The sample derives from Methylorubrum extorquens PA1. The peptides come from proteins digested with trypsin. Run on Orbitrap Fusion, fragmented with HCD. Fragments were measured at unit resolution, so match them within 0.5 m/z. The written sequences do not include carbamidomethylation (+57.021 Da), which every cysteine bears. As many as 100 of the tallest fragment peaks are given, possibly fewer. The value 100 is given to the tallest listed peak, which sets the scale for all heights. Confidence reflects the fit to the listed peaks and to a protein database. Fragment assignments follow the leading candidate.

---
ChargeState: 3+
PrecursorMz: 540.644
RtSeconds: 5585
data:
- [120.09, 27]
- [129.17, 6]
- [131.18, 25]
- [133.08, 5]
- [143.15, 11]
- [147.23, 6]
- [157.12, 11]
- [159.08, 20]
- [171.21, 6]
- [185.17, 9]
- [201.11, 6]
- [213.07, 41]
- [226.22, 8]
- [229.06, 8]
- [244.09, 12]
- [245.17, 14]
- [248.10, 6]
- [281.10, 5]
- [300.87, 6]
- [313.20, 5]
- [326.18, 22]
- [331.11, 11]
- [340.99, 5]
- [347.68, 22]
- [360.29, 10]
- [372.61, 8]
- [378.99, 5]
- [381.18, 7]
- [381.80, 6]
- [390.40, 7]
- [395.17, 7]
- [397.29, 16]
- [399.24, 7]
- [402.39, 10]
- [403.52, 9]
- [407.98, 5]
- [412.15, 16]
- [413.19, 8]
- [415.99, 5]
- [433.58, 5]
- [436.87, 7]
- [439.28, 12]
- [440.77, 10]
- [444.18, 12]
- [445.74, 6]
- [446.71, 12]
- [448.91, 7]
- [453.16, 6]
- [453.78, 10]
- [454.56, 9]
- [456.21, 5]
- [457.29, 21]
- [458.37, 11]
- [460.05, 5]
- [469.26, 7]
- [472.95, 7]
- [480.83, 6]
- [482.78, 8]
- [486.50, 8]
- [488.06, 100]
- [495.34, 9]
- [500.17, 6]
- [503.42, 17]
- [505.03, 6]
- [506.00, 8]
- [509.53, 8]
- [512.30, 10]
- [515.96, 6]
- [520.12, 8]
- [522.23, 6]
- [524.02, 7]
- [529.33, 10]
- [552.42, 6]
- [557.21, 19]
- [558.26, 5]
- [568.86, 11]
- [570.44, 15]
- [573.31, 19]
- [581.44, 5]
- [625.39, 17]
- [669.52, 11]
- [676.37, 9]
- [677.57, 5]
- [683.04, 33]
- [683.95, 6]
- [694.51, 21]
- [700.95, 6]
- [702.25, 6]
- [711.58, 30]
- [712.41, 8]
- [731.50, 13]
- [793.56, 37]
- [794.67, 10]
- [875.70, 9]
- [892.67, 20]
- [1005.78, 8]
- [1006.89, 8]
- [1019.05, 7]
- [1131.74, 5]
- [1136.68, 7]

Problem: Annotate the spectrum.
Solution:
- y1, 147.23
- y2, 244.09
- y3, 331.11
- y4, 444.18
- y5, 557.21
- y6, 694.51
- y7, 793.56
- y7++, 397.29
- y8, 892.67
- y8++, 446.71
- y9, 1005.78
- y9++, 503.42
- y10, 1136.68
- y10++, 568.86
- y11++, 625.39
- y12++, 683.04
- y13++, 731.50
- y13+++, 488.06
- b2, 159.08
- y2-H2O, 226.22
- y3-H2O, 313.20
- y6-H2O, 676.37
- a2, 131.18
- y5 iso1, 558.26
- y7 iso1, 794.67

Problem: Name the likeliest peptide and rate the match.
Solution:
#1 ASPDLMLVVHLLSPK	very strong

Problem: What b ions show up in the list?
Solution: b2.

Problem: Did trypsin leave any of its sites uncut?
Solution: No missed sites.

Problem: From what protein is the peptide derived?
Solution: Efflux pump membrane transporter (BK022_01270, A0A1S1PAG3), residues 134 to 148; number of other genes with the same peptide: 1.